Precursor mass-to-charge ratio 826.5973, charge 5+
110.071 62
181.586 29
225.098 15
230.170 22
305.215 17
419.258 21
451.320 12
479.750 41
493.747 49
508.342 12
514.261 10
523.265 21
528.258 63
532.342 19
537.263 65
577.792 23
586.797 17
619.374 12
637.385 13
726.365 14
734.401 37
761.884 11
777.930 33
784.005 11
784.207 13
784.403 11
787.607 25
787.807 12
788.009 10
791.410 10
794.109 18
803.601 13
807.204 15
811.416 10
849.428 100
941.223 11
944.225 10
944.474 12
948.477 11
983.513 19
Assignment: [TMTpro]-NISDDHSVLNNNS[Phospho]K[TMTpro]NS[Phospho]VAHYERNDEGK[TMTpro]
Confidence in the match: tentative
Other candidates: [TMTpro]-NISDDHS[Phospho]VLNNNSK[TMTpro]NS[Phospho]VAHYERNDEGK[TMTpro] (doubtful); [TMTpro]-NISDDHS[Phospho]VLNNNS[Phospho]K[TMTpro]NSVAHYERNDEGK[TMTpro] (doubtful)
Protein match: Protein transport protein SEC7, putative (PF3D7_1442900, Q8IL42) | Residues: 1123-1149 | Observed mass: 4127.950 Da
Peak labels, taking the likeliest candidate: 110.07 is immonium H, 225.10 is internal HS, 305.22 is tag ion, 419.26 is b1, 451.32 is y1, 493.75 is b6++, 508.34 is y2, 528.26 is b7-H2O++, 532.34 is b2, 537.26 is b7++, 577.79 is b8-H2O++, 586.80 is b8++, 619.37 is b3, 637.39 is y3, 726.37 is y9++, 734.40 is b4, 761.88 is y10++, 811.42 is y11++, 849.43 is b5

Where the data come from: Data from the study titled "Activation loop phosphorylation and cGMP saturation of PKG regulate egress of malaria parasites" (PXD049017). The sample under study is from Plasmodium falciparum 3D7. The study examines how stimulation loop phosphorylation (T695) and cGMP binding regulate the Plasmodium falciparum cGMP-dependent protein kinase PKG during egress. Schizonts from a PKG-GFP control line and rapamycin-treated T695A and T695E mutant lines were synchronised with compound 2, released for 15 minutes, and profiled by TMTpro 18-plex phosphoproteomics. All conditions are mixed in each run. Recorded for this sample: strain: 3D7; material: schizonts; treatment: compound 2 for 2 h then washout for 15 min; extract: phosphopeptides (SMOAC TiO2 and Fe-NTA), high pH reversed-phase fraction; tmt mix: PKG-GFP control, pkg T695A and pkg T695E lines (rapamycin treated), 3 biological x 2 technical replicates; fraction: 4. The digest was prepared with trypsin. Mass spectrometer: Orbitrap Eclipse. Fragmentation method: HCD.